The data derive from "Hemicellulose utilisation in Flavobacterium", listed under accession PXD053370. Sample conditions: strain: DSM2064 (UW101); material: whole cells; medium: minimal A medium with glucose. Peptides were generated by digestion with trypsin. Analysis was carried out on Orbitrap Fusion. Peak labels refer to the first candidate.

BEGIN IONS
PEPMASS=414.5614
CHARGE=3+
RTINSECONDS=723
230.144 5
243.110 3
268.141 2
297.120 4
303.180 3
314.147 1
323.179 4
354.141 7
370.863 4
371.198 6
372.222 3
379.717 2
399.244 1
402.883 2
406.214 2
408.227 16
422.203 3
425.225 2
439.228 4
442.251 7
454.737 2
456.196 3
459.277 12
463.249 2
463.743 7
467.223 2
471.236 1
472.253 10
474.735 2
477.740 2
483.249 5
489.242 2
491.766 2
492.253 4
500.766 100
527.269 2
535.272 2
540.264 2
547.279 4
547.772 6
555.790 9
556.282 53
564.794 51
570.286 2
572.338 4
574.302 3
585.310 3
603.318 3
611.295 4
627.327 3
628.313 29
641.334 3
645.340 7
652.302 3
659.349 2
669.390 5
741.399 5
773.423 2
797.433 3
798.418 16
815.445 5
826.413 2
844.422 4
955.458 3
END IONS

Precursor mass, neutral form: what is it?
Computed: 1240.662 Da. Method: (m/z − 1.00728) × 3.

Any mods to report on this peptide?
Nope.

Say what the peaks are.
y3++ = 230.144, internal-QGQ = 314.147, y5++ = 323.179, y6-NH3++ = 371.198, y6++ = 379.717, y7++ = 408.227, y3-NH3+ = 442.251, y3+ = 459.277, y8-H2O++ = 463.249, y8-NH3++ = 463.743, b5-NH3+ = 467.223, y8++ = 472.253, y9-H2O++ = 491.766, y9-NH3++ = 492.253, y9++ = 500.766, y10-H2O++ = 555.790, y10-NH3++ = 556.282, y10++ = 564.794, y4+ = 574.302, y5-H2O+ = 627.327, y5-NH3+ = 628.313, y5+ = 645.340, y6-NH3+ = 741.399, y7-H2O+ = 797.433, y7-NH3+ = 798.418, y7+ = 815.445

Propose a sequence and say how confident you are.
{"LQGQGIADQRR": 0.99}

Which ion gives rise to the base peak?
m/z 500.766, ion y9++, the last 9 residues (GQGIADQRR), charge 2+.

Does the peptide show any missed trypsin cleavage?
The missed-cleavage count is 1, with no cut after R10.

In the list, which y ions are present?
y3, y4, y5, y6, y7, y8, y9 and y10.